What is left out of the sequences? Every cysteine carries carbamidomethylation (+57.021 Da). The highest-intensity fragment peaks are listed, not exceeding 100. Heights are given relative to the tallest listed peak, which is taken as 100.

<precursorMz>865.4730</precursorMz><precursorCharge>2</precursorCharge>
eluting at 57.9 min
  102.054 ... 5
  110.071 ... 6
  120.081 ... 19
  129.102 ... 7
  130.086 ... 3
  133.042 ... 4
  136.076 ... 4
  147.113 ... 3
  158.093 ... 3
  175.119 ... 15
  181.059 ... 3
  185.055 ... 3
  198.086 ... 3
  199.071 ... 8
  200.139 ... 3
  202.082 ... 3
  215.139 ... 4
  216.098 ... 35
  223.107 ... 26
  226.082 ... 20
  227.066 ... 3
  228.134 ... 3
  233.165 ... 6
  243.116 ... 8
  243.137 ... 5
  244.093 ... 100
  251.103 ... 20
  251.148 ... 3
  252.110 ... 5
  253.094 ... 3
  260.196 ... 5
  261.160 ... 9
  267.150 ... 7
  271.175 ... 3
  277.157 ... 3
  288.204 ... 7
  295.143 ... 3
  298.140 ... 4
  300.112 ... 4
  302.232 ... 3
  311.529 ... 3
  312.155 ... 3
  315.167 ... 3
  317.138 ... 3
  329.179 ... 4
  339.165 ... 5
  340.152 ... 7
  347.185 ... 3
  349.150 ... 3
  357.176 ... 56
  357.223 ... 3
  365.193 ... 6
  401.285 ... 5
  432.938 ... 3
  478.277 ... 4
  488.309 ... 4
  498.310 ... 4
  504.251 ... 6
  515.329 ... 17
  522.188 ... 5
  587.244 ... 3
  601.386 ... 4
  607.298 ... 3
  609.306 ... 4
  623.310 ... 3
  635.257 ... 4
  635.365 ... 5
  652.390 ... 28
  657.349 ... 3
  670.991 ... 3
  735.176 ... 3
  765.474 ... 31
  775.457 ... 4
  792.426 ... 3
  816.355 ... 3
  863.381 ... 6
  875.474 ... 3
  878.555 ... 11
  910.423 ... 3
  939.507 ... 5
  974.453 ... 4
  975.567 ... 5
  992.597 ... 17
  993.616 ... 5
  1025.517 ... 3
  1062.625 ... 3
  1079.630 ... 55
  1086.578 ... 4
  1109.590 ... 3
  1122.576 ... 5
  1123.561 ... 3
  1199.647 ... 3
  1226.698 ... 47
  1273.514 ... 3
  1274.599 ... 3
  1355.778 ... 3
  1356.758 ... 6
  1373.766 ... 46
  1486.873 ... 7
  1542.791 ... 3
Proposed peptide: NEIFFSNILHNILR [high]
Modifications: none
Calculated monoisotopic mass: 1728.9311 Da
Intensity explained: 69%
Backbone bonds with an ion: 12 of 13
Order not fixed by the main ion series: N1-E2
What each peak is: 244.093 b2, 357.176 b3, 1079.630 y9, 1226.698 y10, 1373.766 y11, 216.098 a2, 765.474 y6, 652.390 y5, 226.082 b2-H2O, 120.081 immonium F, 515.329 y4, 992.597 y8, 175.119 y1, 878.555 y7, 261.160 int(IF), 267.150 int(FF-CO), 340.152 b3-NH3, 288.204 y2, 110.071 immonium H, 233.165 int(IF-CO), 365.193 int(LHN), 339.165 b3-H2O, 252.110 int(HN), 102.054 immonium E, 401.285 y3, 635.365 y5-NH3, 975.567 y8-NH3, 329.179 a3, 478.277 int(NILH), 202.082 int(SN), 228.134 int(NI), 315.167 int(SNI), 227.066 b2-NH3, 295.143 int(FF), 271.175 y2-NH3, 349.150 int(FSN), 158.093 y1-NH3, 200.139 int(NI-CO), 251.148 int(LH)

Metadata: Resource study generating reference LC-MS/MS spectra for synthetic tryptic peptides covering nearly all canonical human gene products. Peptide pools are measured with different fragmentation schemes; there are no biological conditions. Sample conditions: run type: standard. Note that fragmentation was by HCD. Source: synthetic peptides.